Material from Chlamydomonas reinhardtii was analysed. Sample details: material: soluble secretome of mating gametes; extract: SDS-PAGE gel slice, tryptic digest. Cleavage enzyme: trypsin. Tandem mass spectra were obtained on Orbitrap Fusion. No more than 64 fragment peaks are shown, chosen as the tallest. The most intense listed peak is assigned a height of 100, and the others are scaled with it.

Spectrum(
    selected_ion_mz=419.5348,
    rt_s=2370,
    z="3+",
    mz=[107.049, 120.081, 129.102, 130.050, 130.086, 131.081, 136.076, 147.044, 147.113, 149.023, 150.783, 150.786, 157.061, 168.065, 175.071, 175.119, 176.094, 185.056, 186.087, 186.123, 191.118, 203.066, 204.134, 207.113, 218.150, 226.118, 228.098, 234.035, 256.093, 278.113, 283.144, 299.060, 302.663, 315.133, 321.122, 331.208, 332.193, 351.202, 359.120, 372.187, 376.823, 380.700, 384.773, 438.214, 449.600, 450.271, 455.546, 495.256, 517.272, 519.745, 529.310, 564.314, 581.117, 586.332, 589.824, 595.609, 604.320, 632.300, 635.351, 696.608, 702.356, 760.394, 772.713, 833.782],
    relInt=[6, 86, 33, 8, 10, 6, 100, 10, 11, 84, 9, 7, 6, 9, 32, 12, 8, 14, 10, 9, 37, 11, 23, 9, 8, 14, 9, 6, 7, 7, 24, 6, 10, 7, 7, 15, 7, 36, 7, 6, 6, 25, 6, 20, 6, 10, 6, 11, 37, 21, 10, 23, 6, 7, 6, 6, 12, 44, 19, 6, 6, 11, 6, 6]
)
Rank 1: AFYDKDGEGVR 0.99
Mods: none
Chemical formula: C55H81N15O19
Calculated monoisotopic mass: 1255.5833 Da
Error: -0.6 ppm
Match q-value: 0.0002
From protein: Uncharacterized protein (CHLRE_16g688550v5, A8JBA7)
Species: Chlamydomonas reinhardtii
Neutral mass: 1255.583 Da
Marked peaks:
imm Y	136.076
imm F	120.081
y6	632.300
y5	517.272
a2	191.118
y7²⁺	380.700
y9²⁺	519.745
y8²⁺	438.214
y3	331.208
y1	175.119
y7	760.394
int(DGEG)	359.120
y7-NH3²⁺	372.187